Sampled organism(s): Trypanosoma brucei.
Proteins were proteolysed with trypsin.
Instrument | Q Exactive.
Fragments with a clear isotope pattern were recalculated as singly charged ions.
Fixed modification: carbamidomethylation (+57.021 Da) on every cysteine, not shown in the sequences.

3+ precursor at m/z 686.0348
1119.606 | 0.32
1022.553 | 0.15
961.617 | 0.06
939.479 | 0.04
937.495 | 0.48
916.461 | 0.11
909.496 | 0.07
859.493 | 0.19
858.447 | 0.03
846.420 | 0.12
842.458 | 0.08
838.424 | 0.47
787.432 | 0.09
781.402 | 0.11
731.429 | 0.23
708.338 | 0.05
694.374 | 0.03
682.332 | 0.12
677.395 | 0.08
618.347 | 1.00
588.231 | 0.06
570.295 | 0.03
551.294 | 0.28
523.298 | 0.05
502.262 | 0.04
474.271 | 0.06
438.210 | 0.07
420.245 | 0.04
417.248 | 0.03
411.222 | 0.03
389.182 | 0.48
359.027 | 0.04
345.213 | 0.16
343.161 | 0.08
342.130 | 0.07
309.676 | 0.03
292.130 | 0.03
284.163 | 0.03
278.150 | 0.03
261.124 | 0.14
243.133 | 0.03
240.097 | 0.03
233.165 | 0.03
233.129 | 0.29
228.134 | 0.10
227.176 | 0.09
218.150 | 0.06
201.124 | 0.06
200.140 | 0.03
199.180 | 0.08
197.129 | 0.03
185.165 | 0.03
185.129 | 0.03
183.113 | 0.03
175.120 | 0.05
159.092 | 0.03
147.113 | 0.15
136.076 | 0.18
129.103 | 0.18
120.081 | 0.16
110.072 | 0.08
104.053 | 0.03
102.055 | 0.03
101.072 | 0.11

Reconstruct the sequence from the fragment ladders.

Precursor: m/z 686.0348; charge: 3+; neutral mass: 2055.083 Da.

The y ions, taken from the C-terminus, build up from water plus a proton (19.018):
y1 147.113: +128.095 = K
y2 218.150: +71.037 = A
y4 420.245: +202.095 = perhaps A + M, or T + T (order unknown)
y6 618.347: +198.102 = perhaps P + T (order unknown)
y7 731.429: +113.082 = L/I
y8 859.493: +128.064 = Q
y9 1022.553: +163.060 = Y
y10 1119.606: +97.053 = P
Remainder from the last y ion to MH+: 936.48 = a stretch of undetermined residues

In the b series, reading runs from the N-terminus and begins at a proton (1.007):
b(n) 438.210: +437.203 = a stretch of undetermined residues
b(n) 551.294: +113.084 = L/I
b(n) 682.332: +131.038 = M
b(n) 781.402: +99.070 = V
b(n) 838.424: +57.022 = G
b(n) 937.495: +99.071 = V

Reading, N- to C-terminus: [437.203]LMVGVPYQL[198.102][202.095]AK (unresolved stretches are given as masses). I and L are not distinguished.

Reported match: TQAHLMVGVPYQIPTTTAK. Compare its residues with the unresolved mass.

TQAH accounts for the 437.203 gap (calc. 437.202).
PT accounts for the 198.102 gap (calc. 198.100).
TT accounts for the 202.095 gap (calc. 202.095).
Whole peptide: calculated 2055.082 Da, measured 2055.083.

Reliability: confident, 99%
Annotation:
ion	m/z
y6	618.347
int(PYQ)	389.182
b9	937.495
b8	838.424
y10	1119.606
int(PY-CO)	233.129
b5	551.294
y7	731.429
y8	859.493
y1-H2O	129.103
Imm-Y	136.076
y9	1022.553
y1	147.113
int(PY)	261.124
b6	682.332
Imm-Q	101.072
b7	781.402
Imm-H	110.072
y8-NH3	842.458
b4	438.210
a9	909.496
y2-NH3	201.124
y2	218.150
a5	523.298
y4	420.245
y6++	309.676
Imm-M	104.053
int(YQ)	292.130
int(VP)	197.129
y2-H2O	200.140